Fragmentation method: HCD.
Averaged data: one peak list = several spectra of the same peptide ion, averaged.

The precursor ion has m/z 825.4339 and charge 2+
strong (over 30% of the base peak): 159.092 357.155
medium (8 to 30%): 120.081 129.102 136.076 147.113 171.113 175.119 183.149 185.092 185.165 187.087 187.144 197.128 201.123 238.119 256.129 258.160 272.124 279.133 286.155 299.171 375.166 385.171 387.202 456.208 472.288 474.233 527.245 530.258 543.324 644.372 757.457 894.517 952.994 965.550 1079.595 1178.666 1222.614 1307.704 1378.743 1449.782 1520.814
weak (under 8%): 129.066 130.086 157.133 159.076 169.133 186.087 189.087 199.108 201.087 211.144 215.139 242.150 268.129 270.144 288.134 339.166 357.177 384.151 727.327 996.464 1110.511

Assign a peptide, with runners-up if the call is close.
EAAAEVNAHLTAPLSR
Certainty: 99%

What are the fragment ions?
y(1)+	175.119
y(4)+	472.288
y(5)+	543.324
y(6)+	644.372
y(7)+	757.457
y(8)+	894.517
y(9)+	965.550
y(10)+	1079.595
y(11)+	1178.666
y(12)+	1307.704
y(13)+	1378.743
y(14)+	1449.782
y(15)+	1520.814
b(2)+	201.087
b(3)+	272.124
internal TAP	270.144

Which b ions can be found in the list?
b2 and b3.

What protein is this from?
tRNA uridine 5-carboxymethylaminomethyl modification enzyme MnmG (mnmG, P0A6U3), residues 490 to 505.

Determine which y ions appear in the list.
y1, y4, y5, y6, y7, y8, y9, y10, y11, y12, y13, y14 and y15.

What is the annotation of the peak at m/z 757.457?
The m/z 757.457 peak is y(7)+, meaning the last 7 residues (LTAPLSR), charge 1+.